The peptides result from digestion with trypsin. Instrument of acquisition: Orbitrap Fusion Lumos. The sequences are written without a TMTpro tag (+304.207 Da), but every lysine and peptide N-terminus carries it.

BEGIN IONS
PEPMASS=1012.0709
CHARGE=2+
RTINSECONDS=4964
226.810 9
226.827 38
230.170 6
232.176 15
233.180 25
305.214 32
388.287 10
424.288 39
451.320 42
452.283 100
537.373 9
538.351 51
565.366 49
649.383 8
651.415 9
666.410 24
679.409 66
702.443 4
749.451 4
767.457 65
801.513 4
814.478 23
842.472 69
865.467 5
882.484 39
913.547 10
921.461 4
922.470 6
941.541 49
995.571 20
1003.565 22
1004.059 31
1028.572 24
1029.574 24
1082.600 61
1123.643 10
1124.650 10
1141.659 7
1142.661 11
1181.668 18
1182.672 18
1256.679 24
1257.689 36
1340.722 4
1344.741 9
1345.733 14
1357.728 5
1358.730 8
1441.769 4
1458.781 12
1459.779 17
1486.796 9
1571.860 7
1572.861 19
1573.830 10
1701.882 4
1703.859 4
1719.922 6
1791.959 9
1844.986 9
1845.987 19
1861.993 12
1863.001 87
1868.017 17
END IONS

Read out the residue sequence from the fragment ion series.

The precursor ion (m/z 1012.0709, charge 2+) has a neutral mass of 2022.127 Da.

Reading from the C-terminal end, the y series starts at water plus a proton (19.018):
y1 451.320: +432.302 = K(+304.21)
y2 538.351: +87.031 = S
y3 666.410: +128.059 = Q
y4 767.457: +101.047 = T
y5 882.484: +115.027 = D
y6 995.571: +113.087 = L/I
y7 1082.600: +87.029 = S
y8 1181.668: +99.068 = V
y9 1344.741: +163.073 = Y
y10 1458.781: +114.040 = N
y11 1571.860: +113.079 = L/I
Last y -> MH+ (whole peptide): 451.27 = F with the terminal +304.21

Beginning at a proton (1.007), read the b ions from the N-terminus:
b1 452.283: +451.276 = F with the terminal +304.21
b2 565.366: +113.083 = L/I
b3 679.409: +114.043 = N
b4 842.472: +163.063 = Y
b5 941.541: +99.069 = V
b6 1028.572: +87.031 = S
b7 1141.659: +113.087 = L/I
b8 1256.679: +115.020 = D
b9 1357.728: +101.049 = T
The last b ion falls 647.40 short of MH+ minus water, which corresponds to a gap, not read here

matched_peptide = FLNYVSLDTQSK; calculated_mass = 2022.128 Da. The steps do not tell L from I, so the letters chosen there are not shown by the ladders.

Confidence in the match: 99%
Peak labels: y1+ (451.320); y2+ (538.351); y3+ (666.410); y4+ (767.457); y5+ (882.484); y6+ (995.571); y7+ (1082.600); y8+ (1181.668); y9+ (1344.741); y10+ (1458.781); y11+ (1571.860); b1+ (452.283); b2+ (565.366); b3+ (679.409); b4+ (842.472); b5+ (941.541); b6+ (1028.572); b7+ (1141.659); b8+ (1256.679); b9+ (1357.728); y3-NH3+ (649.383); y4-H2O+ (749.451); b7-H2O+ (1123.643); a1+ (424.288); a2+ (537.373); a3+ (651.415); a4+ (814.478); a5+ (913.547); precursor-NH3++ (1003.565); cleaved tag (305.214); precursor-NH3++ isotope (1004.059); b6+ isotope (1029.574); b7-H2O+ isotope (1124.650); y8+ isotope (1182.672); b8+ isotope (1257.689); y9+ isotope (1345.733); b9+ isotope (1358.730); y10+ isotope (1459.779)